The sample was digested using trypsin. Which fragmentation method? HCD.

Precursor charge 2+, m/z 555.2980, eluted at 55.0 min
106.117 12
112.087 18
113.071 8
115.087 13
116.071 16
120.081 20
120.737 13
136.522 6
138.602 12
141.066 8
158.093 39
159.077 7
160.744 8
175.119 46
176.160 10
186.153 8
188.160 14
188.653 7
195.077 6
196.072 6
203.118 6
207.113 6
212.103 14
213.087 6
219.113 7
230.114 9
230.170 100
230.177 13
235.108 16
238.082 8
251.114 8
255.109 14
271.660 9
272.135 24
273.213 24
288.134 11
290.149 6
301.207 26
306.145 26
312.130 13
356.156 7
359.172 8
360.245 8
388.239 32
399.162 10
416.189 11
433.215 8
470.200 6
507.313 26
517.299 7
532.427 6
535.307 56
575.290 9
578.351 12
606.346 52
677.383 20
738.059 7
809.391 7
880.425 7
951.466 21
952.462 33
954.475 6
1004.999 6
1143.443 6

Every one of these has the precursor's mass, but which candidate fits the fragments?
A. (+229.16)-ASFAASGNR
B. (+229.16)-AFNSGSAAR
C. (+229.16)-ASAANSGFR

(+229.16)-ASFAASGNR, listed as A. How many b and y ions match? 9 for A, 3 for B and 4 for C.

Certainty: 99%
Peaks accounted for:
immonium R-NH3 112.087
immonium F 120.081
int(AS-H2O) 141.066
y1-NH3 158.093
int(AS) 159.077
y1 175.119
int(SF-CO) 207.113
int(AAS-H2O) 212.103
int(FA) 219.113
int(AAS) 230.114
tag ion 230.170
int(SF) 235.108
y2-NH3 272.135
a1 273.213
int(SFA-H2O) 288.134
int(FAA) 290.149
b1 301.207
int(SFA) 306.145
a2 360.245
b2 388.239
y4-NH3 416.189
y4 433.215
a3 507.313
b3-H2O 517.299
b3 535.307
y6 575.290
a4 578.351
b4 606.346
b5 677.383
y8 809.391